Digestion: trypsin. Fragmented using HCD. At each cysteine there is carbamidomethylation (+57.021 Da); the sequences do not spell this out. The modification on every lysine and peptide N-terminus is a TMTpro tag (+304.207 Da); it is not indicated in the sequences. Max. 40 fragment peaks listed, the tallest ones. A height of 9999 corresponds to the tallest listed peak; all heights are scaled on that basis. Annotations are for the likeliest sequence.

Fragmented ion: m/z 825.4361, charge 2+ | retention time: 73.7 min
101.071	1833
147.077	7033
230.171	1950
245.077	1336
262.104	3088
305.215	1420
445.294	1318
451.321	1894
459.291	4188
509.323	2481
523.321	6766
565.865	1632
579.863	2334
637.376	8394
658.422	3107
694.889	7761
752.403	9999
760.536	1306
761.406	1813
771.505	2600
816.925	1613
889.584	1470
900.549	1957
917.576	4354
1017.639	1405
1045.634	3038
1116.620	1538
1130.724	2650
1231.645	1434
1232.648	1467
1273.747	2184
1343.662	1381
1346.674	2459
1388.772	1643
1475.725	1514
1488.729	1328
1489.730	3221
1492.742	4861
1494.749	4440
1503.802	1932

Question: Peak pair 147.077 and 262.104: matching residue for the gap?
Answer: The match is aspartate (D): gap 115.027, residue mass 115.027.

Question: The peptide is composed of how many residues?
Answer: Peptide length = 11 residues.

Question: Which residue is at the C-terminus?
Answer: It is glutamine (Q).

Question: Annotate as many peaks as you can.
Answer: {"101.071": "immonium Q", "147.077": "y1", "245.077": "y2-NH3", "262.104": "y2", "305.215": "intact tag", "459.291": "b5^2", "523.321": "b6^2", "579.863": "b7^2", "637.376": "b8^2", "658.422": "b3-NH3", "694.889": "b9^2", "752.403": "b10^2", "771.505": "b4-NH3", "816.925": "p-NH3^2", "889.584": "a5", "900.549": "b5-NH3", "917.576": "b5", "1017.639": "a6", "1045.634": "b6", "1273.747": "b8", "1388.772": "b9", "1503.802": "b10"}

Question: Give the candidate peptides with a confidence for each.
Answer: RTLLEQLDDDQ [0.99]

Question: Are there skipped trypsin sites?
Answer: 1 altogether: after R1.

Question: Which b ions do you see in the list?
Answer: b5, b6, b7, b8, b9 and b10.